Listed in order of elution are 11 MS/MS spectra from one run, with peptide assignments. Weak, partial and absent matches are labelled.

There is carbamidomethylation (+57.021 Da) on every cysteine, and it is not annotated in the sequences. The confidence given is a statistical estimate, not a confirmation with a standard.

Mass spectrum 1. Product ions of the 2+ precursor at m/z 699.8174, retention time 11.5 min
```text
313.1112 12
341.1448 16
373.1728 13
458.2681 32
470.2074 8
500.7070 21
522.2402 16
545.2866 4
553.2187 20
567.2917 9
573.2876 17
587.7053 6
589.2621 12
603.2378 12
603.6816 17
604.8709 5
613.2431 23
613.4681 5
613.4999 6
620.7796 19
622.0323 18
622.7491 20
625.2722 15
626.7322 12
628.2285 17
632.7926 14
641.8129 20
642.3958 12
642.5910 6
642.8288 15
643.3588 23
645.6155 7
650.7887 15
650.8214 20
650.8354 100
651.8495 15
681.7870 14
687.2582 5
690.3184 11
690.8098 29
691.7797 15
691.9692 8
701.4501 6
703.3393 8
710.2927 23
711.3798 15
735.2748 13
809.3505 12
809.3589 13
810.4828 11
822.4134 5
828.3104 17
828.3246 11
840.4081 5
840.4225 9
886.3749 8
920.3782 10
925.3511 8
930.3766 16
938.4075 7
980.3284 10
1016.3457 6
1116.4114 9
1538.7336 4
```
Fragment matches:
y4 458.2681
y11++ 620.7796
y5 625.2722
precursor-H3PO4++ 650.8214
precursor-H2O++ 690.8098
y7-H3PO4 711.3798
y7 809.3589
y8-H3PO4 840.4225
y8-H2O 920.3782
y8 938.4075
Putative IDs:
1. ASSSKESPS(ph)PSVR - favoured
2. ASSSKES(ph)PSPSVR - outside chance
The site of the modification is ambiguous.
Species: Homo sapiens

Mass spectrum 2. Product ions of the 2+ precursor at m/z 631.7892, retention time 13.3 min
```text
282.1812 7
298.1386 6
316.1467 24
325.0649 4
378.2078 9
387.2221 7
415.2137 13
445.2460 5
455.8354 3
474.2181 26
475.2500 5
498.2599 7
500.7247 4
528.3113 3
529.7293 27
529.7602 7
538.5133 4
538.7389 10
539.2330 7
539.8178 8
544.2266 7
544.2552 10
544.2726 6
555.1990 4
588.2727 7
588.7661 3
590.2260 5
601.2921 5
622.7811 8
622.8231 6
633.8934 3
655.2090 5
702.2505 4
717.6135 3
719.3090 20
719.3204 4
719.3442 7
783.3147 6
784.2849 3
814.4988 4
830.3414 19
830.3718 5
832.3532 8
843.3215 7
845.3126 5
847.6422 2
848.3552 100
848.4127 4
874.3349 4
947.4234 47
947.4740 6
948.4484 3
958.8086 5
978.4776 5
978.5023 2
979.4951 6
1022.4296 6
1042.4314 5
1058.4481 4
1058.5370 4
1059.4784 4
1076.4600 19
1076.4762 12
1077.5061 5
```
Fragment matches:
b3-H2O 298.1386
b3 316.1467
a4 387.2221
b4 415.2137
y8++ 474.2181
y9-H2O++ 529.7293
y9++ 538.7389
b5 544.2552
y10++ 588.2727
b6 601.2921
precursor-H2O++ 622.7811
y6 719.3090
y7-H2O 830.3414
y7 848.3552
y8 947.4234
y9-H2O 1058.4481
y9 1076.4600
Putative IDs:
1. SVEVEGY(ph)GSKK - secure
Share of listed intensity explained: 59% | Species: Homo sapiens | Order not shown by the fragments: Y7-K11

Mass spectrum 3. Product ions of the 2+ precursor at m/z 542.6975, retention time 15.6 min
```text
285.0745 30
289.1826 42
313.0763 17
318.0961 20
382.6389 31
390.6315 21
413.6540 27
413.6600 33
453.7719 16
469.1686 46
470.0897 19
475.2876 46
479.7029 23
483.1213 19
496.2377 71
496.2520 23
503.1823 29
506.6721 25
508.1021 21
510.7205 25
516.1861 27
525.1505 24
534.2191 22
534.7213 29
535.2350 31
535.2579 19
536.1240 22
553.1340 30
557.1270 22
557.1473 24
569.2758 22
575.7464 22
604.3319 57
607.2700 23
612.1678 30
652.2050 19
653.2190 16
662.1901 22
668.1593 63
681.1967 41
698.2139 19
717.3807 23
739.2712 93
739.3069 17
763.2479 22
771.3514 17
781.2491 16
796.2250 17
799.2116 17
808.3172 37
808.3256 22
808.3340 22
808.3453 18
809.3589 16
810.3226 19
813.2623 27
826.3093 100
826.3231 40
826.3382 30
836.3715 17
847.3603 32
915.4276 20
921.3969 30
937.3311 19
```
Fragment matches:
y6++ 413.6540
y7-H2O++ 469.1686
y4 496.2377
y5 739.2712
y6 826.3093
y7-H2O 937.3311
Putative IDs:
1. EESY(ph)DFSK - probable
Share of listed intensity explained: 19% | Species: Homo sapiens | Order not shown by the fragments: D5-K8

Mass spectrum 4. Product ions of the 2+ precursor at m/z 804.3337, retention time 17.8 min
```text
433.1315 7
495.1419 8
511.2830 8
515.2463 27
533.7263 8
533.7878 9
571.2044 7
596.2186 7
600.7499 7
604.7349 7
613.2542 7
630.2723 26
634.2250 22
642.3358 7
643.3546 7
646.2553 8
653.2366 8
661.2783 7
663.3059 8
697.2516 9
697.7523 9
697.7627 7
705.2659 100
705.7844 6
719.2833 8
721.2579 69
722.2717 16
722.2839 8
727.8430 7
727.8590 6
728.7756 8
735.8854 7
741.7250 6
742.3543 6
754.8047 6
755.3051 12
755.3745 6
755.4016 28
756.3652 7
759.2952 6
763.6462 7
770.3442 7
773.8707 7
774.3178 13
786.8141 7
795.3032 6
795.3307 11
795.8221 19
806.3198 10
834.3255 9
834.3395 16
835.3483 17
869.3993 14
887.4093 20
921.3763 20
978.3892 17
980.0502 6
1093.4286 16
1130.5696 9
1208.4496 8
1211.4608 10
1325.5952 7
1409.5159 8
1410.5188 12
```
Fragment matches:
b5 515.2463
y10-NH3++ 596.2186
y10++ 604.7349
b6-NH3 613.2542
b6 630.2723
y4 634.2250
y11-NH3++ 653.2366
y12++ 705.2659
y5 721.2579
y13++ 754.8047
b8 774.3178
precursor-H2O++ 795.3307
precursor-NH3++ 795.8221
y6 834.3395
y6 iso1 835.3483
b9-H2O 869.3993
b9 887.4093
y7 921.3763
y8 978.3892
y9 1093.4286
y10 1208.4496
y12 1409.5159
y12 iso1 1410.5188
Putative IDs:
1. VVSNDDGSISY(ph)ESR - secure
Share of listed intensity explained: 58% | Species: Homo sapiens | Order not shown by the fragments: S3-N4, Y11-R14

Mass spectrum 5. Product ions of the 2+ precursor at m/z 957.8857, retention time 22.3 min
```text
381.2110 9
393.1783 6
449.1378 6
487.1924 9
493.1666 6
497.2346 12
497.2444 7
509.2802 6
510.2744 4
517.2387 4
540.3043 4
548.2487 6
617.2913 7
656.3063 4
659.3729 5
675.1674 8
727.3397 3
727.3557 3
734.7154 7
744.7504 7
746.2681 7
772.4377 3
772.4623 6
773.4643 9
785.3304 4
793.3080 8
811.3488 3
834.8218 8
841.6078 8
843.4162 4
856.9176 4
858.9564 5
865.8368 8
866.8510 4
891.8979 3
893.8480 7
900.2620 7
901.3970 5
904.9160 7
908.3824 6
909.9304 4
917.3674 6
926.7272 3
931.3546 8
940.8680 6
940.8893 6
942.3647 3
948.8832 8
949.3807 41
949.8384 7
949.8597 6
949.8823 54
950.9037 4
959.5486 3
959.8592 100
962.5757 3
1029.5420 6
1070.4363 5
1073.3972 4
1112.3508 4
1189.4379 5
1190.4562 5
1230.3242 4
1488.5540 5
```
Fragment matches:
y3 381.2110
b5-NH3 497.2346
y4 509.2802
y5 656.3063
y6 727.3397
y15++ 893.8480
precursor-H2O++ 948.8832
precursor-NH3++ 949.3807
precursor-NH3++ iso1 949.8823
b9 1073.3972
y12 1488.5540
Putative IDs:
1. QGQISSNY(ph)DDAM(ox)QFSK - favoured
2. QGQISS(ph)NYDDAM(ox)QFSK - outside chance
The site of the modification is ambiguous.
Species: Homo sapiens

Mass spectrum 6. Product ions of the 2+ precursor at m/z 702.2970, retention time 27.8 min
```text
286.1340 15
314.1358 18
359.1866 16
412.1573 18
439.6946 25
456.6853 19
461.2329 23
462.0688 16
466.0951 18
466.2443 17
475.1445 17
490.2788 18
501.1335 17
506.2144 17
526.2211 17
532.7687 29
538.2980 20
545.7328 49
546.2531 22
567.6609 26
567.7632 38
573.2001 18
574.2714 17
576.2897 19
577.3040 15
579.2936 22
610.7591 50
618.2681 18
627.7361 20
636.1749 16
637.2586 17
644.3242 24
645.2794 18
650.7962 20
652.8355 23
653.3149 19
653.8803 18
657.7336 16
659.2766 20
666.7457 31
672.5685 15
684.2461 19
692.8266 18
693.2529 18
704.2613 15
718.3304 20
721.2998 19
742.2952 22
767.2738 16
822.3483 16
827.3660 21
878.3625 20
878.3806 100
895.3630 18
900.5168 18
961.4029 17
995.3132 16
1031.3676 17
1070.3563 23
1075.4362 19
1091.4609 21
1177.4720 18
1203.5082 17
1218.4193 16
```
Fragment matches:
b3 314.1358
y6++ 439.6946
b5 526.2211
y4 538.2980
y8++ 545.7328
precursor-H3PO4++ 653.3149
y6 878.3806
Putative IDs:
1. SPEPDPY(ph)LSYR - favoured
2. SPEPDPYLSY(ph)R - outside chance
The site of the modification is ambiguous.
Species: Homo sapiens

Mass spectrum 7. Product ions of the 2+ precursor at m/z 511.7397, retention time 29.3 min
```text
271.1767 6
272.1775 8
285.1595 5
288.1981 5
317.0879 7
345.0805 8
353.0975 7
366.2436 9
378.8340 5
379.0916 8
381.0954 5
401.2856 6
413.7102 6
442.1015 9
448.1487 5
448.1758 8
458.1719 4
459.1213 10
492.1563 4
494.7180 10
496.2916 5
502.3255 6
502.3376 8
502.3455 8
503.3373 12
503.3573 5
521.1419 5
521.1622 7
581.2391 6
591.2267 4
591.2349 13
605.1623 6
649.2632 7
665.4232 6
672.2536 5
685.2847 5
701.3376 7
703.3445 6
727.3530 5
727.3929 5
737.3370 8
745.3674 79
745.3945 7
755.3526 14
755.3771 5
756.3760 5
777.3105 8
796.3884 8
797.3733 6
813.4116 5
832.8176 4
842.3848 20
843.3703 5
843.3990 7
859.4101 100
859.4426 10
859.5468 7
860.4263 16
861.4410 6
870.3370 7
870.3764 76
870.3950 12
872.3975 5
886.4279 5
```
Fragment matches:
y2-NH3 271.1767
y2 288.1981
y3 401.2856
int. Y(ph)TL 458.1719
y4 502.3376
b3 521.1419
b4-NH3 605.1623
y5-H2O 727.3530
y5 745.3674
y6-NH3 842.3848
y6 859.4101
Putative IDs:
1. YNY(ph)TLLR - secure
Share of listed intensity explained: 35% | Species: Homo sapiens | Order not shown by the fragments: L6-R7

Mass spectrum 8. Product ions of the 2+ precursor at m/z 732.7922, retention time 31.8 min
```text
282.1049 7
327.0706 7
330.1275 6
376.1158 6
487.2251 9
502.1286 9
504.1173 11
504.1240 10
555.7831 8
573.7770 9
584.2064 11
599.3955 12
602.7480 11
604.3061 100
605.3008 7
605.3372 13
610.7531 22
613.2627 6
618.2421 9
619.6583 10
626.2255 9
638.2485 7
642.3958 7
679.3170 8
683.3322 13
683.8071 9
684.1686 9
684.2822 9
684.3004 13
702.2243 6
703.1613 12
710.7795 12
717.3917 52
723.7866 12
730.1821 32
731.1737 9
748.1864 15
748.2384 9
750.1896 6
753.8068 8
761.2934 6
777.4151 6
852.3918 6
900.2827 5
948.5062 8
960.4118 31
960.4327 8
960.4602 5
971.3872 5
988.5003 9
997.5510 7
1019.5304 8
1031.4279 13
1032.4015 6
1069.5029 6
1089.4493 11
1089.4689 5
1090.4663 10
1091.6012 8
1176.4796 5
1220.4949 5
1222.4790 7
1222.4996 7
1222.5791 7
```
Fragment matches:
b3 376.1158
int. MEY(ph) 504.1173
y6 604.3061
y10++ 610.7531
precursor-H3PO4++ 683.8071
y7 717.3917
precursor-H2O++ 723.7866
b5-H2O 730.1821
b5 748.1864
b7-H2O 900.2827
y8 960.4118
y9 1089.4689
y10 1220.4949
Putative IDs:
1. EDMEY(ph)IGLDSGR - probable
Share of listed intensity explained: 42% | Species: Homo sapiens | Order not shown by the fragments: E1-D2, G7-R12

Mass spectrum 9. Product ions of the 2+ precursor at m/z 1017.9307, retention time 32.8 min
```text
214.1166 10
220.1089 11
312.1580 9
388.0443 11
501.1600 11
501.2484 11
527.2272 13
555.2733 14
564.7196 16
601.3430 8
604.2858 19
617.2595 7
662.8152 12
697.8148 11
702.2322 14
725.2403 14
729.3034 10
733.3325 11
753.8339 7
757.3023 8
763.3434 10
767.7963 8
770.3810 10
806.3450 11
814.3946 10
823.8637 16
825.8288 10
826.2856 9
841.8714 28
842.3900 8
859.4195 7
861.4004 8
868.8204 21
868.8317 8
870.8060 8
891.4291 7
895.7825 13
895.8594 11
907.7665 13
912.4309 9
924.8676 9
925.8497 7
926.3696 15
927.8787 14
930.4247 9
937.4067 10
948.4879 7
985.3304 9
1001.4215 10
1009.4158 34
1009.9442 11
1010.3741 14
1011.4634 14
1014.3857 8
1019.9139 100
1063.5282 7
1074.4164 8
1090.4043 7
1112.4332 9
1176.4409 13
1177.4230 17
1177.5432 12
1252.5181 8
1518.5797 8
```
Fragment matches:
b7-NH3 729.3034
b8-NH3 842.3900
b8 859.4195
y15++ 925.8497
precursor-NH3++ 1009.4158
y9 1176.4409
Putative IDs:
1. ALMAMNNLSENY(ph)ENQGR - uncertain
2. ALMAMNNLS(ph)ENYENQGR - outside chance
The site of the modification is ambiguous.

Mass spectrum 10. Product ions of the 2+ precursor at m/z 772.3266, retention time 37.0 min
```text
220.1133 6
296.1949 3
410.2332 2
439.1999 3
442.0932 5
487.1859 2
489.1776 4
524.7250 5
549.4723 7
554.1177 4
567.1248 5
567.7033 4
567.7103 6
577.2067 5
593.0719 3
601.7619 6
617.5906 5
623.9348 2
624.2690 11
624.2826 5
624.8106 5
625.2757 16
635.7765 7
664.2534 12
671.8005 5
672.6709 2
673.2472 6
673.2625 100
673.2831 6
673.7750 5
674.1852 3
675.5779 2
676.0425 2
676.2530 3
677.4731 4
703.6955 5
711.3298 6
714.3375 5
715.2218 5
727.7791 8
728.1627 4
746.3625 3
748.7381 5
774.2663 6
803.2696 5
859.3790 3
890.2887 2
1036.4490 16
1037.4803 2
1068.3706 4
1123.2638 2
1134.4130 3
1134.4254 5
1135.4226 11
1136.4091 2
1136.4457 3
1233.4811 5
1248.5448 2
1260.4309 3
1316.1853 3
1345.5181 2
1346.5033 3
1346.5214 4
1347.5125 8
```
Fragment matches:
b3 296.1949
b4 410.2332
y10++ 567.7103
y12-H3PO4++ 624.2690
y12-H2O++ 664.2534
y12++ 673.2625
y7 803.2696
y8 890.2887
y10-H3PO4 1036.4490
y10 1134.4130
y12 1345.5181
Putative IDs:
1. VVPNPFSES(ph)GGDMK - favoured
2. VVPNPFS(ph)ESGGDMK - outside chance
The site of the modification is ambiguous.
Species: Homo sapiens

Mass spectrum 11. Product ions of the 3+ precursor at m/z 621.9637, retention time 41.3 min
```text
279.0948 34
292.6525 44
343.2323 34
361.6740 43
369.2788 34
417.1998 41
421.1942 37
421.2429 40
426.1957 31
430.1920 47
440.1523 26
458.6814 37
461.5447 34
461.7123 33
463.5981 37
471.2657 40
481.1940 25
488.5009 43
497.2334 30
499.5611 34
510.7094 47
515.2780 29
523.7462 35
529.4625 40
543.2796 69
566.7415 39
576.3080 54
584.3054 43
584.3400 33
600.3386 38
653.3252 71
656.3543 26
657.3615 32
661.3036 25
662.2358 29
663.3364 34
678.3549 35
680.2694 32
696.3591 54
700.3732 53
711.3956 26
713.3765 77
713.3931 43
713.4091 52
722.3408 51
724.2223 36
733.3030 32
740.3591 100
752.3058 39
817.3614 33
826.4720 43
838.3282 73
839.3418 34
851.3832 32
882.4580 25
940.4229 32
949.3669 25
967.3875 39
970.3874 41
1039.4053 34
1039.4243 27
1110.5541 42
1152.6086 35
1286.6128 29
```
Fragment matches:
y5++ 292.6525
b4 430.1920
y9-H2O++ 510.7094
a5 515.2780
b5 543.2796
y5 584.3054
y6-H3PO4 653.3252
b6 656.3543
y12++ 661.3036
b7-NH3 696.3591
b7 713.3765
y6-H2O 733.3030
y7-H3PO4 740.3591
b8 826.4720
y7 838.3282
y9-H3PO4 940.4229
y8-H2O 949.3669
y8 967.3875
y11-H3PO4 1110.5541
Putative IDs:
1. SVNEILGLAESS(ph)PNEPK - secure
Share of listed intensity explained: 36% | Species: Homo sapiens | Order not shown by the fragments: S1-E4, S11-S12, P13-K17

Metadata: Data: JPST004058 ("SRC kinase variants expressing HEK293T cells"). Derived from Homo sapiens. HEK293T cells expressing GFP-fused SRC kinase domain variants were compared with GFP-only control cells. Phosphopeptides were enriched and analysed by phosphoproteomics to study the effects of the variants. The sample: strain: HEK293T; material: cell lysate; extract: TiO2 phosphopeptide enrichment. Protein cleavage by trypsin.